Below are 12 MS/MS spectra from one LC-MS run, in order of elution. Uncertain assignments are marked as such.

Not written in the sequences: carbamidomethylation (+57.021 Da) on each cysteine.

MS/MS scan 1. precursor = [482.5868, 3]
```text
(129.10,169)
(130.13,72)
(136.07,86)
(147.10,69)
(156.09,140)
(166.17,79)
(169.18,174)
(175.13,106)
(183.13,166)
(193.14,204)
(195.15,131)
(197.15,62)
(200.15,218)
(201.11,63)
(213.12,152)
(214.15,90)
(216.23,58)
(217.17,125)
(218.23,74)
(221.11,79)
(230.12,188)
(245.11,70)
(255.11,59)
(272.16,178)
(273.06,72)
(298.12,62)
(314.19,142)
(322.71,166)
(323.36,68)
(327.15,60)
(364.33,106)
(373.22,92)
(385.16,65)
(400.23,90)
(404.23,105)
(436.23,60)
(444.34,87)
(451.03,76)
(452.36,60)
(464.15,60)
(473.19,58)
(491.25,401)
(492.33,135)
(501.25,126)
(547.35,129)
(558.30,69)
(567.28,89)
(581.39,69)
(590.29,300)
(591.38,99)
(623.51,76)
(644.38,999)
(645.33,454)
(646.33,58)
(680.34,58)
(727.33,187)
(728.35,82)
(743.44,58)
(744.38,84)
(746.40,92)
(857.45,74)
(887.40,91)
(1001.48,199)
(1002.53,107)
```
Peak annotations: {"y(1)": 175.13, "b(2)-NH3": 213.12, "b(2)": 230.12, "y(2)-NH3": 255.11, "y(2)": 272.16, "y(5)^2": 322.71, "y(3)": 400.23, "y(9)^2": 501.25, "y(4)": 547.35, "y(10)^2": 558.30, "y(5)": 644.38, "y(5) isotope": 645.33, "y(6)": 743.44, "y(7)": 857.45, "y(9)": 1001.48, "y(9) isotope": 1002.53}
Top hit: TQTNGSNVPFKPR
Chance of being right: 99%
Chemical formula: C62H100N20O20; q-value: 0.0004; Protein's organism: Homo sapiens; Precursor neutral mass: 1444.739 Da

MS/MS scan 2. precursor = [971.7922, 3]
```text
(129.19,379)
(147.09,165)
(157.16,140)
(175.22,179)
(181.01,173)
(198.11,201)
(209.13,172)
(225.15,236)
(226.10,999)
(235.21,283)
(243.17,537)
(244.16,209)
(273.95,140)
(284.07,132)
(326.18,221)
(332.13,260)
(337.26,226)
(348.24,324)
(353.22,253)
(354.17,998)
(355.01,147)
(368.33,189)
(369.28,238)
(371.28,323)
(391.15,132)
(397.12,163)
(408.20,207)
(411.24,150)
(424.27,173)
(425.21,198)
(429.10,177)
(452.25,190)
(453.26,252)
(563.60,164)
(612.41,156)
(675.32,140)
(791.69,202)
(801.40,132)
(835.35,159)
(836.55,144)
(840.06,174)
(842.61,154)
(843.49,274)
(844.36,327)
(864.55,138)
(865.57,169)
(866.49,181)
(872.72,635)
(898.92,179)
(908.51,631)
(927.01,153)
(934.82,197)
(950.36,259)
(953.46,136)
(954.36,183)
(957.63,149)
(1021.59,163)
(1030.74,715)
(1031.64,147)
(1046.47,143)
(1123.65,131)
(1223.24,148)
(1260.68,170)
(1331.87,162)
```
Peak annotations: {"y(1)-H2O": 129.19, "y(1)": 147.09, "b(2)-H2O": 225.15, "b(2)-NH3": 226.10, "b(2)": 243.17, "y(3)": 348.24, "b(3)-H2O": 353.22, "b(3)-NH3": 354.17, "b(3)-NH3 isotope": 355.01, "b(3)": 371.28, "b(4)-H2O": 452.25, "b(4)-NH3": 453.26, "b(8)-H2O": 835.35, "b(17)^2": 898.92, "b(9)": 950.36, "y(19)^2": 1030.74, "y(9)": 1046.47}
Top hit: QNQVASPQPPHPGEITNAHNSSCISNK at M+1
Chance of being right: 85%
Other candidates: something else (confidence 15%)
Chemical formula: C120H190N40O43S; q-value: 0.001; Protein's organism: Homo sapiens; Precursor neutral mass: 2912.355 Da (M+1 peak)

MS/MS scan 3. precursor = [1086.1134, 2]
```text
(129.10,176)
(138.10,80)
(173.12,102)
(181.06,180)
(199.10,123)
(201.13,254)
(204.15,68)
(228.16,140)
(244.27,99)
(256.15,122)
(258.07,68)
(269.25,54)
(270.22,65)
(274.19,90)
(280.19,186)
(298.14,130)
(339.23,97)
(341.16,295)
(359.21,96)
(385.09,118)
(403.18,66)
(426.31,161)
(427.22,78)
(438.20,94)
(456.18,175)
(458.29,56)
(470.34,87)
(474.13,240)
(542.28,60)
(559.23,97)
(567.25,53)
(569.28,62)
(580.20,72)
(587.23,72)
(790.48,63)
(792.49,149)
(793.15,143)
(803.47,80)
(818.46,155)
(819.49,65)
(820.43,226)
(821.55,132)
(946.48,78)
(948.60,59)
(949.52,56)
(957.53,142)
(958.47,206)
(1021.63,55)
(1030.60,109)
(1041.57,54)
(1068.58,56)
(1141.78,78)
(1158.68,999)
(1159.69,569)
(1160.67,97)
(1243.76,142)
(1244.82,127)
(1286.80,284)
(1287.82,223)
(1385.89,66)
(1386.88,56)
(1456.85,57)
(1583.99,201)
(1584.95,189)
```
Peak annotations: {"y(1)-H2O": 129.10, "a(2)": 173.12, "b(2)": 201.13, "y(2)": 244.27, "b(3)": 258.07, "y(3) or b(4)-H2O": 341.16, "b(4)": 359.21, "b(5)-H2O": 456.18, "y(4)": 470.34, "b(5)": 474.13, "a(6)": 559.23, "y(5)": 567.25, "b(6)-H2O": 569.28, "b(6)": 587.23, "y(14)^2": 792.49, "y(7)-NH3": 803.47, "y(7)": 820.43, "y(7) isotope": 821.55, "y(8)": 948.60, "y(17)^2": 957.53, "y(10)-NH3": 1141.78, "y(10)": 1158.68, "y(10) isotope": 1159.69, "y(11)": 1286.80, "y(11) isotope": 1287.82, "y(12)": 1385.89, "y(12) isotope": 1386.88, "y(14)": 1583.99, "y(14) isotope": 1584.95}
Top hit: AEGTDIPTVKPLKPRPEPPK at M+1
Chance of being right: 99%
Chemical formula: C98H164N26O29; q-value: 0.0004; Protein's organism: Homo sapiens; Precursor neutral mass: 2170.212 Da (M+1 peak)

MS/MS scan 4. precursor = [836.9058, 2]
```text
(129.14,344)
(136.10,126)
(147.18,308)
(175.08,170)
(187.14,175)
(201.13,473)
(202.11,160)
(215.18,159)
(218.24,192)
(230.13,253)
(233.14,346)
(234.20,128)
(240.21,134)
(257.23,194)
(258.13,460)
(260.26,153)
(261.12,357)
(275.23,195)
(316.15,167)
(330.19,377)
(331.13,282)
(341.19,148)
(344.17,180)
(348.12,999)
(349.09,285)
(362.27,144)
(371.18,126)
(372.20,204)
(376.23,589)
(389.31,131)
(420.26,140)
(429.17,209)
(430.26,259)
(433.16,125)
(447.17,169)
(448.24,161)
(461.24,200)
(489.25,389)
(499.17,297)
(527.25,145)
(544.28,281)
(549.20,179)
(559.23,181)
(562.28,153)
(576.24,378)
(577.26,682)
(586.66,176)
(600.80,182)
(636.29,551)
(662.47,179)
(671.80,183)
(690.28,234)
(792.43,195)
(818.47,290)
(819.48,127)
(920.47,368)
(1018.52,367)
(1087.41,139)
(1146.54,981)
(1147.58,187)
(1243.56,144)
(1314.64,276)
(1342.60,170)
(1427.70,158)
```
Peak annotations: none made
Top hit: no reliable match
Precursor neutral mass: 1671.797 Da

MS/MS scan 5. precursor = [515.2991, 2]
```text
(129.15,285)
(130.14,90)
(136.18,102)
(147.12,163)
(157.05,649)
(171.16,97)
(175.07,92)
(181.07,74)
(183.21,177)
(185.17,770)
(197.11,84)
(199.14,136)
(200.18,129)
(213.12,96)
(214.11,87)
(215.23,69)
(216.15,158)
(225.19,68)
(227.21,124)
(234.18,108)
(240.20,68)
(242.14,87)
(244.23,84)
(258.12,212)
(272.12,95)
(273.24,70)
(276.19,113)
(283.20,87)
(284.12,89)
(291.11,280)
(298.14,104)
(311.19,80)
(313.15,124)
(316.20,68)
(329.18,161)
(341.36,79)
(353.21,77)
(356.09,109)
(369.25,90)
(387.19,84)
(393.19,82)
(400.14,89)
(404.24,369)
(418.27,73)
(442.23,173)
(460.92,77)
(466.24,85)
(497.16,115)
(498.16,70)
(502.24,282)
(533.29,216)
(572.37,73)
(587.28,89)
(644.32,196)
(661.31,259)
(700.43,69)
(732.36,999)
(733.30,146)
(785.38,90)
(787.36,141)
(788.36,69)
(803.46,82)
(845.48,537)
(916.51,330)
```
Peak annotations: {"y(1)-H2O": 129.15, "y(1)": 147.12, "a(2)": 157.05, "b(2)": 185.17, "y(2)-H2O": 216.15, "y(2)": 234.18, "y(3)": 291.11, "b(3)": 298.14, "a(4)": 341.36, "b(4)": 369.25, "y(4)-NH3": 387.19, "y(4)": 404.24, "b(5)": 497.16, "y(5)": 533.29, "y(6)-NH3": 644.32, "y(6)": 661.31, "y(7)": 732.36, "y(7) isotope": 733.30, "y(8)": 845.48, "y(9)": 916.51}
Top hit: LAIAQELGSK
Chance of being right: 99%
Chemical formula: C45H80N12O15; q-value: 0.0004; Protein's organism: Homo sapiens; Precursor neutral mass: 1028.584 Da

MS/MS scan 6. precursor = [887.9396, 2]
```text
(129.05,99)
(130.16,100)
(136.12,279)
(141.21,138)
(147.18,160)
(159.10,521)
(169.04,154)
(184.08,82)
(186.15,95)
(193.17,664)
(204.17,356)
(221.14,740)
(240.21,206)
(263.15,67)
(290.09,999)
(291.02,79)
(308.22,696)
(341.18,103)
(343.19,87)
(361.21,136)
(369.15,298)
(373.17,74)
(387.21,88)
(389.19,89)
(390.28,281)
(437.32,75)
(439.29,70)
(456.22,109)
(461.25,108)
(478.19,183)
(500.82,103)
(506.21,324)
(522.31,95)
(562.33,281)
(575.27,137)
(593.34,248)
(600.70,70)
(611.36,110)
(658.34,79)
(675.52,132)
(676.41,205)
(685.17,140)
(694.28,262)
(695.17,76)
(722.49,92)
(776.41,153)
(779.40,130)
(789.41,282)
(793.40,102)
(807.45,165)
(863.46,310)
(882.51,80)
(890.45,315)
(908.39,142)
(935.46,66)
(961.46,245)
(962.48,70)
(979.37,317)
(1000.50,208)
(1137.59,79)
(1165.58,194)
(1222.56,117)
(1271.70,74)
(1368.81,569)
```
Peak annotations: {"y(1)-H2O": 129.05, "y(1)-NH3": 130.16, "Y immonium": 136.12, "y(1)": 147.18, "W immonium": 159.10, "y(2)-H2O": 186.15, "a(2)": 193.17, "y(2)": 204.17, "b(2)": 221.14, "b(3)-H2O": 290.09, "b(3)": 308.22, "y(3)-NH3": 373.17, "b(4)-H2O": 389.19, "y(3)": 390.28, "y(4)": 461.25, "y(9)^2": 500.82, "y(5)": 562.33, "b(6)": 575.27, "y(11)^2": 600.70, "y(6)-NH3": 658.34, "y(6)": 675.52, "y(13)^2": 685.17, "y(7)": 776.41, "y(8)": 863.46, "y(9)": 1000.50, "y(12)": 1271.70, "y(13)": 1368.81}
Top hit: GYSVPAAEHSTITAWGK
Chance of being right: 99%
Chemical formula: C80H119N21O25; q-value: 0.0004; Protein's organism: Homo sapiens; Precursor neutral mass: 1773.865 Da

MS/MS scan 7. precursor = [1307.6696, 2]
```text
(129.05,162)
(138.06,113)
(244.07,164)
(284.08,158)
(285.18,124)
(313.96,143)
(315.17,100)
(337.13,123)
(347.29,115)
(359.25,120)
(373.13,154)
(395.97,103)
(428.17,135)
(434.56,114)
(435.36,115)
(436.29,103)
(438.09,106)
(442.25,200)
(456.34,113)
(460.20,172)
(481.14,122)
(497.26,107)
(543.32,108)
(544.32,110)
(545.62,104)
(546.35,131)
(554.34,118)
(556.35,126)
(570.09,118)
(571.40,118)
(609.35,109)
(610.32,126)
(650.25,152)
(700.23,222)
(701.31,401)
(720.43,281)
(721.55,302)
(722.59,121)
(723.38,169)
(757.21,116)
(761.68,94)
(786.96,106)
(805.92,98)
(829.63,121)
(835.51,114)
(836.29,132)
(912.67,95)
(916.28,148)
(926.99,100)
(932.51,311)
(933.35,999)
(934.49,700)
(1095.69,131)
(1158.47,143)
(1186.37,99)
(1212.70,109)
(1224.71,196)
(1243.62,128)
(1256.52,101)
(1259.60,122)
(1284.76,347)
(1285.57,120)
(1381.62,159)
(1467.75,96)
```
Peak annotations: {"y(1)-H2O": 129.05, "b(2)": 244.07, "y(3)": 347.29, "b(3)": 373.13, "b(4)-H2O": 442.25, "b(4)": 460.20, "y(6)": 701.31, "y(20)^2": 1186.37, "b(11)": 1284.76, "b(11) isotope": 1285.57, "y(12)": 1467.75}
Top hit: NEESLVFVQTDKPIYKPEQTVK + a sodium ion in place of a proton (+21.982 Da) (site open)
Chance of being right: 40%
Other candidates: something else (confidence 60%)
Precursor neutral mass: 2613.325 Da

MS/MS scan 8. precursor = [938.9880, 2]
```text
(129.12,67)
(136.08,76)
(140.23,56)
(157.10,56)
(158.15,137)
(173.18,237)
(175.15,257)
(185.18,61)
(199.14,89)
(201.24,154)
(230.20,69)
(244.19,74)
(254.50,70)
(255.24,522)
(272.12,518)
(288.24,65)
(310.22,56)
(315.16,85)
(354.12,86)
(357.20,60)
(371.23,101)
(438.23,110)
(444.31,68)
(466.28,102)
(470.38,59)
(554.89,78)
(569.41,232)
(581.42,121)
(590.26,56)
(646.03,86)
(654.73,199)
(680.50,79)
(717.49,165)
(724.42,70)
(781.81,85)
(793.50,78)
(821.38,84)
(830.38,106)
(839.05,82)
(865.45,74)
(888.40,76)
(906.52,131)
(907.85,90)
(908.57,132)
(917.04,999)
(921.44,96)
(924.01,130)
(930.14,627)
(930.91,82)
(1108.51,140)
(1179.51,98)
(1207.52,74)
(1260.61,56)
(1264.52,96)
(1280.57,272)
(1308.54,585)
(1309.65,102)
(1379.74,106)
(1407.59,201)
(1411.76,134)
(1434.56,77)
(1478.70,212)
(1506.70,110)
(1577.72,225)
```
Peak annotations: {"y(1)-H2O": 157.10, "y(1)-NH3": 158.15, "a(2)": 173.18, "y(1)": 175.15, "b(2)": 201.24, "y(2)": 272.12, "b(3)": 315.16, "y(3)-NH3": 354.12, "y(3)": 371.23, "a(4)": 438.23, "b(4)": 466.28, "y(4)": 470.38, "y(5)": 569.41, "y(6)-H2O": 680.50, "y(14)^2": 781.81, "a(7)": 793.50, "b(7)": 821.38, "y(15)^2": 839.05, "y(16)^2": 888.40, "prec-H2O^2": 930.14, "b(10)": 1108.51, "b(11)": 1179.51, "a(12)": 1280.57, "b(12)": 1308.54, "b(12) isotope": 1309.65, "b(13)": 1407.59, "y(13)": 1411.76, "a(14)": 1478.70, "b(14)": 1506.70}
Top hit: TVNELQNLSSAEVVVPR with a sodium ion in place of a proton (+21.982 Da) (unlocalised)
Chance of being right: 90%
Protein's organism: Homo sapiens; Precursor neutral mass: 1875.961 Da

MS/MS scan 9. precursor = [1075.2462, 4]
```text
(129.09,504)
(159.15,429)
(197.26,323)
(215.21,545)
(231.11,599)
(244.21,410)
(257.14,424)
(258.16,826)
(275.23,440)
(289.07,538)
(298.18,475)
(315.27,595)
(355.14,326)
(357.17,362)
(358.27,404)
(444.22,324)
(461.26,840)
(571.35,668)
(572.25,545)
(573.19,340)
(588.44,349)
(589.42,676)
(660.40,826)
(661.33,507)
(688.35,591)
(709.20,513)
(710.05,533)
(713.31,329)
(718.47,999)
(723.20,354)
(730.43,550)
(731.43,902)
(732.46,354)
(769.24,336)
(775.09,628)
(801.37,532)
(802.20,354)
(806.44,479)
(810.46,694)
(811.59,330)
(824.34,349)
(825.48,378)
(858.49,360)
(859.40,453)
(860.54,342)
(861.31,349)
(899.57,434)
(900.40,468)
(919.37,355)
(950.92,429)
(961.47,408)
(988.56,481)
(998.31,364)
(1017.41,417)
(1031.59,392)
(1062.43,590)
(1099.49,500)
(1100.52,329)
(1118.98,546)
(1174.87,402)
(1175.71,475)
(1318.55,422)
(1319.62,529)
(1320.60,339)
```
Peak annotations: {"W immonium": 159.15, "a(2)": 215.21, "y(2)": 275.23, "y(3)": 461.26, "y(4)-H2O": 571.35, "y(4)": 589.42, "y(5)": 660.40, "b(12)^2": 718.47, "y(6)": 731.43, "y(6) isotope": 732.46, "b(14)^2": 810.46, "b(7)": 824.34, "y(7)": 859.40, "b(8)": 961.47, "y(8)": 988.56, "b(18)^2": 1062.43, "b(19)^2": 1118.98, "y(11)": 1318.55}
Top hit: ELQSQHTHCAQDLAMKDELLCQLTQSNEEQAAQWQK at M+1
Chance of being right: 98%
Chemical formula: C178H282N54O64S3; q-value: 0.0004; Protein's organism: Homo sapiens; Precursor neutral mass: 4296.956 Da (M+1 peak)

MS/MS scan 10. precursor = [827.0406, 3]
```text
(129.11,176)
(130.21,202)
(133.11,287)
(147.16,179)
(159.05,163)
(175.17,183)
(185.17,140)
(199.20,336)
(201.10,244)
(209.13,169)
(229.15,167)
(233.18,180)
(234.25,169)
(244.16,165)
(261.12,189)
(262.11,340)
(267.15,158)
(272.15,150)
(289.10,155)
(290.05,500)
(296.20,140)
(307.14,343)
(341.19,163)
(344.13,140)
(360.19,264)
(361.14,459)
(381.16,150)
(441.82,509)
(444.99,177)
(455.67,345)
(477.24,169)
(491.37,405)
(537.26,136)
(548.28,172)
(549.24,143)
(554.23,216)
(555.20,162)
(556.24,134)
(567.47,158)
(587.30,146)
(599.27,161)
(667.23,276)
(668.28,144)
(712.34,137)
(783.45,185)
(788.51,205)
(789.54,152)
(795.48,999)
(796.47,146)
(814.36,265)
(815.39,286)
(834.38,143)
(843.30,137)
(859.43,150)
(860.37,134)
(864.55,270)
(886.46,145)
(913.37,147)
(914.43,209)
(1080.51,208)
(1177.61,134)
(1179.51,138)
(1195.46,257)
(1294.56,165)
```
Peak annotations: none made
Top hit: none found
Precursor neutral mass: 2478.100 Da

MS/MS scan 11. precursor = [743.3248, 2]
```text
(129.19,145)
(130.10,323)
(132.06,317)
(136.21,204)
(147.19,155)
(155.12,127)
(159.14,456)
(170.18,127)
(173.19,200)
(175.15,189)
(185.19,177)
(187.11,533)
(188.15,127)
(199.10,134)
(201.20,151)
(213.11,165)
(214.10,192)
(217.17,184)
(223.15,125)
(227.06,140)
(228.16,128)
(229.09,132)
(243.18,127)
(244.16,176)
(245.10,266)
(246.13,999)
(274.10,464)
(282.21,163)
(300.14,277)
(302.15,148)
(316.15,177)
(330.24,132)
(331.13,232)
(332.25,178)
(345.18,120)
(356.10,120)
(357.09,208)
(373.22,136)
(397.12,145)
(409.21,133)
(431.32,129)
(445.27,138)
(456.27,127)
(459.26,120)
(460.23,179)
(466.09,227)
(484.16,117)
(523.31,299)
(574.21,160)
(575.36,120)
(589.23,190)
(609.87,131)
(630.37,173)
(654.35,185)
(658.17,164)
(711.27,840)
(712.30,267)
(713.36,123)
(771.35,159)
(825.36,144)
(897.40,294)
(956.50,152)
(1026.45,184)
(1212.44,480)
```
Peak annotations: {"y(1)-NH3": 130.10, "y(1)": 147.19, "W immonium": 159.14, "y(2)-NH3": 229.09, "y(2) or a(2)": 246.13, "b(2)": 274.10, "b(3)": 331.13, "y(3)": 409.21, "b(4)": 460.23, "y(5)": 523.31, "b(5)": 589.23, "y(6)": 654.35, "y(7)": 711.27, "y(7) isotope": 712.30, "y(8)": 897.40, "y(9)": 1026.45, "y(11)": 1212.44}
Top hit: SWGEEWGMGGYVK
Chance of being right: 99%
Chemical formula: C68H92N16O20S; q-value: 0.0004; Protein's organism: Homo sapiens; Precursor neutral mass: 1484.635 Da

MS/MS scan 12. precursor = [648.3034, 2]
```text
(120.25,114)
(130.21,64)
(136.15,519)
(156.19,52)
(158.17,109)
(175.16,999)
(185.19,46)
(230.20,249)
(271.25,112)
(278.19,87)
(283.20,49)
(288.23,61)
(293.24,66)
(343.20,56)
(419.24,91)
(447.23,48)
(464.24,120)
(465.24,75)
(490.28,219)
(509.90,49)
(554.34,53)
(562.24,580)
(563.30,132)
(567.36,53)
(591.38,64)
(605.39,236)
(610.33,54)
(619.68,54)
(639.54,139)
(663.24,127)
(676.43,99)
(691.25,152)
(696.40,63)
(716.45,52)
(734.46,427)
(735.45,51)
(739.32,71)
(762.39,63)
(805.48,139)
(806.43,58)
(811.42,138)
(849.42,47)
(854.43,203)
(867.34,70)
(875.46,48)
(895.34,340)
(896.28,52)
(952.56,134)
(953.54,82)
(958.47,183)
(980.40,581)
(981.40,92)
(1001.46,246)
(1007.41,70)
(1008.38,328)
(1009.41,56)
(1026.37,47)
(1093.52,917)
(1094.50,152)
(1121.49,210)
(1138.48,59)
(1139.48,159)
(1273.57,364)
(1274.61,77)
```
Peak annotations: none made
Top hit: unknown
Precursor neutral mass: 1294.592 Da

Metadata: The sample was obtained from Homo sapiens. Experimental condition: run type: fraction series; strain: HCCLM3; material: cultured cells; health: hepatocellular carcinoma; medium: DMEM with 10% fetal bovine serum; extract: whole-cell lysate tryptic peptides, high-pH reversed-phase fractionated; fraction: 4. Digest: trypsin. Instrument used: Q Exactive HF. Fragmentation used: HCD. Fragment m/z values are accurate only to about 0.5.